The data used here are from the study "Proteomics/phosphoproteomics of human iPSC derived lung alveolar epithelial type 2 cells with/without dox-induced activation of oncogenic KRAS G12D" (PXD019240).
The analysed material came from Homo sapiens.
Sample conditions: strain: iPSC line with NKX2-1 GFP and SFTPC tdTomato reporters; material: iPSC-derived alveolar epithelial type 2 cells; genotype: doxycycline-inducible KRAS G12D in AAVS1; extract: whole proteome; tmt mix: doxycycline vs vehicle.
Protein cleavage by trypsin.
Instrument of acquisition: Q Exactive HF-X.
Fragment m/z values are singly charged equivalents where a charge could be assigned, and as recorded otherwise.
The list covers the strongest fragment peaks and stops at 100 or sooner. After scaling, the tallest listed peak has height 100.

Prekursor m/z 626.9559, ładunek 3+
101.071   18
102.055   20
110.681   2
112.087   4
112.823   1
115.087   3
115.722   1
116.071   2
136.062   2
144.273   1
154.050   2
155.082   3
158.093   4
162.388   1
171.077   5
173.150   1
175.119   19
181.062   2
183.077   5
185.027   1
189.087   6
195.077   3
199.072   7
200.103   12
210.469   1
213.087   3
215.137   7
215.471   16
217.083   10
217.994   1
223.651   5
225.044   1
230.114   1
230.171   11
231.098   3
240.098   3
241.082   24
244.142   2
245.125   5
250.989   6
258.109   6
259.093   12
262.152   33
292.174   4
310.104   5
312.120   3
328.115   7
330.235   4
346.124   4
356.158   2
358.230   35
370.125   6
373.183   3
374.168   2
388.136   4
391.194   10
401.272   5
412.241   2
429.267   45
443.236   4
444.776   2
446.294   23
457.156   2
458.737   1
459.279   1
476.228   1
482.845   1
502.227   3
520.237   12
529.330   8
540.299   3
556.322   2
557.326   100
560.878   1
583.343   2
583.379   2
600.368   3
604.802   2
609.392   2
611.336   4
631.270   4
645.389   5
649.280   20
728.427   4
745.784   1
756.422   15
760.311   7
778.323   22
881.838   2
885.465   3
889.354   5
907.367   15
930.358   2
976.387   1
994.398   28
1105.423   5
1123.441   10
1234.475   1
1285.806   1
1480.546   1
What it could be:
1) [+229.1629]-QAQAQESEEEEESR | very strong, 99%
Mods: a TMT 6/10/11-plex tag on the N-terminus; Monoisotopic mass: 1877.8442 Da; Intensity explained: 80%; Cleavages seen: 12 of 13; Precursor neutral mass: 1877.846 Da
Peak annotations:
101.071 Imm-Q
102.055 Imm-E
112.087 Imm-R-NH3
158.093 y1-NH3+
175.119 y1+
189.087 internal-ES-CO
199.072 internal-ES-H2O
200.103 internal-AQ
217.083 internal-ES
230.114 internal-QE-CO
230.171 cleaved tag
231.098 internal-EE-CO
240.098 internal-QE-H2O
241.082 internal-EE-H2O
244.142 y2-H2O+
245.125 y2-NH3+
258.109 internal-QE
259.093 internal-EE
262.152 y2+
328.115 internal-ESE-H2O
330.235 a1+
346.124 internal-ESE
358.230 b1+
370.125 internal-EEE-H2O
373.183 y3-H2O+
374.168 y3-NH3+
388.136 internal-EEE
391.194 y3+
401.272 a2+
412.241 b2-NH3+
429.267 b2+
502.227 y4-H2O+
520.237 y4+
529.330 a3+
540.299 b3-NH3+
557.326 b3+
611.336 b4-NH3+
631.270 y5-H2O+
649.280 y5+
728.427 a5+
756.422 b5+
760.311 y6-H2O+
778.323 y6+
885.465 b6+
889.354 y7-H2O+
907.367 y7+
976.387 y8-H2O+
994.398 y8+
1105.423 y9-H2O+
1123.441 y9+
1234.475 y10-NH3+